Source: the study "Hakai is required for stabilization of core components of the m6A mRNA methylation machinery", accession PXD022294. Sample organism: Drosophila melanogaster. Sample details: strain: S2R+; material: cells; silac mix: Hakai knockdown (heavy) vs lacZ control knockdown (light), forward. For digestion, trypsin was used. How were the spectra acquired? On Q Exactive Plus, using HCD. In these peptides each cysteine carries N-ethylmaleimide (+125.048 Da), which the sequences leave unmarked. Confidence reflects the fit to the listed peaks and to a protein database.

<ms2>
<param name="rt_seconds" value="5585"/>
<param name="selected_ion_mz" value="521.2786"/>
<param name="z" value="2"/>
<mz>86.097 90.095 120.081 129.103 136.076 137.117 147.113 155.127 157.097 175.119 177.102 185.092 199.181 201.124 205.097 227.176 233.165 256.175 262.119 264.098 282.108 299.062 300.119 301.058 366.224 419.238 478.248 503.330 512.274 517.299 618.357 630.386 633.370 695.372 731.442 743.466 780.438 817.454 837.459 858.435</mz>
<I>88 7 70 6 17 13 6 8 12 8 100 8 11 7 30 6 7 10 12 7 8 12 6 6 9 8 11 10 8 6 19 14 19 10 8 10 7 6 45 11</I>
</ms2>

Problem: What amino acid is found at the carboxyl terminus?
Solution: Lysine (K).

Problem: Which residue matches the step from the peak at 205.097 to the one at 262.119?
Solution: The residue mass of glycine (G) is 57.021, which matches the gap of 57.022.

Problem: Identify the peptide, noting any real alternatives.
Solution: GFGFITYTK(+8.01)
Posterior probability: 99%
Other contenders: nothing close

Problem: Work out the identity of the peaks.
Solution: 86.097 is immonium L/I, 120.081 is immonium F, 136.076 is immonium Y, 137.117 is y1-H2O, 155.127 is y1, 177.102 is a2, 205.097 is b2, 256.175 is y2, 262.119 is b3, 419.238 is y3, 512.274 is precursor-H2O²⁺, 633.370 is y5, 780.438 is y6, 837.459 is y7

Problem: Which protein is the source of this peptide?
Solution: Ribonucleoprotein RB97D (Rb97D, Q02926), residues 74 to 82.

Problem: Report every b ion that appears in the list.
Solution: b2 and b3.

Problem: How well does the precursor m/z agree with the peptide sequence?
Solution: From the calculated m/z, 521.2784, an error of +0.4 ppm follows.

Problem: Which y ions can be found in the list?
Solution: y1, y2, y3, y5, y6 and y7.